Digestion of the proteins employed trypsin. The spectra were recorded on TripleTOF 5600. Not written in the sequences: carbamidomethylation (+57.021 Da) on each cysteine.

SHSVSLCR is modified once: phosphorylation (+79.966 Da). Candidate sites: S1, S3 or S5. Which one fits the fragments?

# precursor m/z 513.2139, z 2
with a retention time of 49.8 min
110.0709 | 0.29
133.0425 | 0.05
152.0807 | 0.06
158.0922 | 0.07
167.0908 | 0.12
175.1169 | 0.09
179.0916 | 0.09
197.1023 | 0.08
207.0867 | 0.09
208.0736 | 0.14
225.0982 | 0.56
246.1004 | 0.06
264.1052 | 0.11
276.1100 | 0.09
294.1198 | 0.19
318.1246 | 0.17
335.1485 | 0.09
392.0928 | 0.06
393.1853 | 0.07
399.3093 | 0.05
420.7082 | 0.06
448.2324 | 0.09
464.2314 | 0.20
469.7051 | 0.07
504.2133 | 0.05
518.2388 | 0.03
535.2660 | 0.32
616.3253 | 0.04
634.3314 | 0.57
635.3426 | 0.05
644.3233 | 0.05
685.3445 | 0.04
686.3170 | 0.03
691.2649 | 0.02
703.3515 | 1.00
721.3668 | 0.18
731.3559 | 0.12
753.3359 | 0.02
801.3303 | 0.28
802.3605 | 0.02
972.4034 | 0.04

SHS(+79.97)VSLCR, modified at S3. Judged by b2+ at 225.0982, y7++ at 469.7051 and y6+ at 801.3303, the fit is to S3 and not to S1. b3+ at 392.0928, y4+ at 535.2660 and y5+ at 634.3314 can be matched with the modification on S3, but not with it on S5.

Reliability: 0.99
What each peak is: 703.3515 = y6-H3PO4+; 634.3314 = y5+; 225.0982 = b2+; 535.2660 = y4+; 110.0709 = Imm-H; 801.3303 = y6+; 464.2314 = p-H3PO4++; 294.1198 = b3-H3PO4+; 318.1246 = y2-NH3+; 448.2324 = y3+; 175.1169 = y1+; 207.0867 = b2-H2O+; 335.1485 = y2+; 197.1023 = a2+; 393.1853 = b4-H3PO4+; 469.7051 = y7++; 158.0922 = y1-NH3+; 392.0928 = b3+; 420.7082 = y7-H3PO4++; 133.0425 = Imm-C(cam); 504.2133 = p-H2O++; 616.3253 = y5-H2O+; 518.2388 = y4-NH3+; 753.3359 = b7-H3PO4+